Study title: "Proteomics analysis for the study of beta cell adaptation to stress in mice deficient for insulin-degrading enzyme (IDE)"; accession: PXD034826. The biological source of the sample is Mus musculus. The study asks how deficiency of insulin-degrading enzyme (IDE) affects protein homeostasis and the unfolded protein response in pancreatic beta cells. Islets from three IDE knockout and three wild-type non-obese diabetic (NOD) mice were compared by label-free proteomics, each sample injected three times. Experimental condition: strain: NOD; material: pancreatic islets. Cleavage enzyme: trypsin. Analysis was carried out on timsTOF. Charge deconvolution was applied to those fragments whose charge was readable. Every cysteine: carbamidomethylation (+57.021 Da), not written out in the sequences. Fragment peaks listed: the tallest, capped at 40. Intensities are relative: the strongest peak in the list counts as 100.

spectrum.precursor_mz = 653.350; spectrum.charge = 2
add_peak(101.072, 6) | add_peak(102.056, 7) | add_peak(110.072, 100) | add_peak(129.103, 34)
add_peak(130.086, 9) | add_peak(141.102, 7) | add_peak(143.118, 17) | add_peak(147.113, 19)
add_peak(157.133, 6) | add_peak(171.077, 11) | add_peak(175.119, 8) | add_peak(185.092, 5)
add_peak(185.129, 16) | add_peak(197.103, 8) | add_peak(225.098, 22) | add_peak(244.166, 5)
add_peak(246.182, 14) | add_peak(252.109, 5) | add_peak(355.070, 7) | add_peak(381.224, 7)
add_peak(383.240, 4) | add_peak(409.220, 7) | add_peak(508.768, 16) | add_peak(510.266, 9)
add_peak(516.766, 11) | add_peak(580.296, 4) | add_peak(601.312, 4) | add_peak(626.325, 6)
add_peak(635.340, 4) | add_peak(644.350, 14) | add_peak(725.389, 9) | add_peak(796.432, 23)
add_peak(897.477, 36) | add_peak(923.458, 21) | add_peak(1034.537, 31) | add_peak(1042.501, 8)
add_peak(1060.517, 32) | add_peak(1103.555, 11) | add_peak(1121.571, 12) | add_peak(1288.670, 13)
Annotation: 147.113 -> y1 | 246.182 -> y2 | 383.240 -> y3 | 626.325 -> y5 | 725.389 -> y6 | 796.432 -> y7 | 897.477 -> y8 | 1034.537 -> y9 | 1121.571 -> y10 | 185.129 -> b2 | 409.220 -> b4 | 510.266 -> b5 | 923.458 -> b9 | 1060.517 -> b10 | 580.296 -> b11²⁺ | 129.103 -> y1-H2O | 130.086 -> y1-NH3 | 508.768 -> y9-H2O²⁺ | 1103.555 -> y10-H2O | 1042.501 -> b10-H2O | 157.133 -> a2 | 244.166 -> a3 | 381.224 -> a4 | 644.350 -> parent-H2O²⁺ | 197.103 -> internal SH-CO | 225.098 -> internal SH | 252.109 -> internal NH | 102.056 -> imm(E) | 110.072 -> imm(H)
Top candidate: LASHTAVENHVK
Match probability: 99%
Other contenders: none in contention
Mods: none
Formula: C56H92N18O18
Share of listed intensity explained: 84%
Backbone bonds with an ion: 9 of 11
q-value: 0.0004
Taxon: Mus musculus
Order not shown by the fragments: L1-A2, E8-N9